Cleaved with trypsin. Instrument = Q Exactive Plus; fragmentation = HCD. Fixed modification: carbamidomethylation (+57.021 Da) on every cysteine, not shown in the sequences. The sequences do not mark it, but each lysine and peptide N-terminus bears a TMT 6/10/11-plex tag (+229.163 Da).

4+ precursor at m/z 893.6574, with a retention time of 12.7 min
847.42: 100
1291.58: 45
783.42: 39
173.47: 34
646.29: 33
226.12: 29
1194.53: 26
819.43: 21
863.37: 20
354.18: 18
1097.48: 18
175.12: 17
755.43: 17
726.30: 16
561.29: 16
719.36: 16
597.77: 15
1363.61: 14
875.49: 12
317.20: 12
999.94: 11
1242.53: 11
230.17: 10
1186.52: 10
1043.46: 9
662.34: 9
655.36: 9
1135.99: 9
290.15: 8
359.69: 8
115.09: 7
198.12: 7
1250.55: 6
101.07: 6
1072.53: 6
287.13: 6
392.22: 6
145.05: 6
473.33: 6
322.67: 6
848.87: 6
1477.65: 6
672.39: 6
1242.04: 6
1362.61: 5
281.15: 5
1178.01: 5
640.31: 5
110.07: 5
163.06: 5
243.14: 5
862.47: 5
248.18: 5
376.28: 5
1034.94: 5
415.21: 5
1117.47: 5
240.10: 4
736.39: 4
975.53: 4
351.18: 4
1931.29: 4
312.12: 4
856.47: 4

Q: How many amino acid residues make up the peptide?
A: 31 residues long.

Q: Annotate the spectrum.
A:
175.12: y1 +R
290.15: y2 +D
726.30: y6
863.37: y7 +H
1097.48: y9 +PH
1194.53: y10 +P
597.77: y10^2
1291.58: y11 +P
646.29: y11^2
1362.61: y12 +A
848.87: y15^2 +GYN
999.94: y18^2 +SNT
1043.46: y19^2 +S
1135.99: y21^2 +GQ
1186.52: y22^2 +T
1250.55: y23^2 +Q
317.20: b1 +S
561.29: b3 +PM[Oxidation]
662.34: b4 +T
719.36: b5 +G
847.42: b6 +Q
1072.53: b8 +PQ
1034.94: y19-NH3^2
1178.01: y22-NH3^2
1242.04: y23-NH3^2
655.36: b5-CH4SO
783.42: b6-CH4SO
819.43: a6
198.12: QP-CO internal
226.12: QP internal
287.13: TGQ internal
354.18: QPQ internal
640.31: PQQTGQ internal
101.07: immonium Q
110.07: immonium H
230.17: intact tag
1242.53: y23-NH3^2 M+1

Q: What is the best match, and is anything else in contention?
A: SPM[Oxidation]TGQPQQTGQSSNTGYNAPPPHHGSYEDR
Estimated probability: 99%
Also possible: n/a

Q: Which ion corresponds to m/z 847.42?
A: The ion b6 gives the peak at m/z 847.42; it corresponds to the first 6 residues (SPMTGQ), charge 1+.

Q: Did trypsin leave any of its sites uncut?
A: It has none.

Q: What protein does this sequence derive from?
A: RRM domain-containing protein (CTHT_0048550, G0SB16, Chaetomium thermophilum), residues 196 to 226.

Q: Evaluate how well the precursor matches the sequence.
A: A theoretical m/z of 893.6578 puts the error at -0.5 ppm.